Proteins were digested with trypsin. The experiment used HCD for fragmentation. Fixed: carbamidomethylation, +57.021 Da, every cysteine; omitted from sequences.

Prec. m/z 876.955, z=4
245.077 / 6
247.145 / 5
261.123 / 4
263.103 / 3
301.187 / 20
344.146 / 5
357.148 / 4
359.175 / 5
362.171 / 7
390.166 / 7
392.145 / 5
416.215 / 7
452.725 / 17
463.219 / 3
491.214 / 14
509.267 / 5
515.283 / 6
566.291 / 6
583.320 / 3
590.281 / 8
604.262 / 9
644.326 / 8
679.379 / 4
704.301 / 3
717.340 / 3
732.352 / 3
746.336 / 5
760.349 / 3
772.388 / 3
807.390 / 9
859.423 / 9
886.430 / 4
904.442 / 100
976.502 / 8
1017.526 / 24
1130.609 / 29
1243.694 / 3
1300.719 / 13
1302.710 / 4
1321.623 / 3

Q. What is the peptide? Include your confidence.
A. VFDEVSSLVSSNGLNMLINNAGILLPYEVDGPK (prob. 99%)

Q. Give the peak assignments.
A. 245.08 is int(DE), 247.15 is b2+, 261.12 is int(PY), 263.10 is int(FD), 301.19 is y3+, 344.15 is int(DEV), 359.18 is int(LNM), 362.17 is b3+, 390.17 is int(PYE), 392.15 is int(FDE), 416.22 is y4+, 452.73 is y8++, 463.22 is a4+, 491.21 is b4+, 509.27 is y9++, 515.28 is y5+, 590.28 is b5+, 604.26 is int(PYEVD), 644.33 is y6+, 746.34 is b7-H2O+, 807.39 is y7+, 859.42 is b8-H2O+, 886.43 is y8-H2O+, 904.44 is y8+, 976.50 is b9+, 1017.53 is y9+, 1130.61 is y10+, 1243.69 is y11+, 1300.72 is y12+, 1321.62 is b13+